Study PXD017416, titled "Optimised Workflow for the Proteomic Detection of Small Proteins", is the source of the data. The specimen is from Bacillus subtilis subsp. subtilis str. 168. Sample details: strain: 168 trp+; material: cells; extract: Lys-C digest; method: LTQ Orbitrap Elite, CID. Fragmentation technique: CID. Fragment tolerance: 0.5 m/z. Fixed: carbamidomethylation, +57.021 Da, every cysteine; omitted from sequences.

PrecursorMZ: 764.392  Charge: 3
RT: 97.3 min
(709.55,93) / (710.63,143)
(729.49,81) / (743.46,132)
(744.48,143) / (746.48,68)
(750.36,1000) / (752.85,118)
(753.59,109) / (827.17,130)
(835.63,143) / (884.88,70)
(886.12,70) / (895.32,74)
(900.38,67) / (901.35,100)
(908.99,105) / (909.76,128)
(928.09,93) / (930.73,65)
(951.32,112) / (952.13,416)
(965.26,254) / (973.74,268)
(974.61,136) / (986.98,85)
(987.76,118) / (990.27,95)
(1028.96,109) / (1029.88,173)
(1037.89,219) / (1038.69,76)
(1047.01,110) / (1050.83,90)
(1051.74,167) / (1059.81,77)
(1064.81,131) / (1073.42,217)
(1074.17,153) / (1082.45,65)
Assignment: (carb)-RIYFVGLGREANYSFEQAK, probability 0.55
Precursor neutral mass: 2290.154 Da
Labelled peaks: 710.63 b12++, 835.63 b14++, 973.74 b16++, 990.27 y17++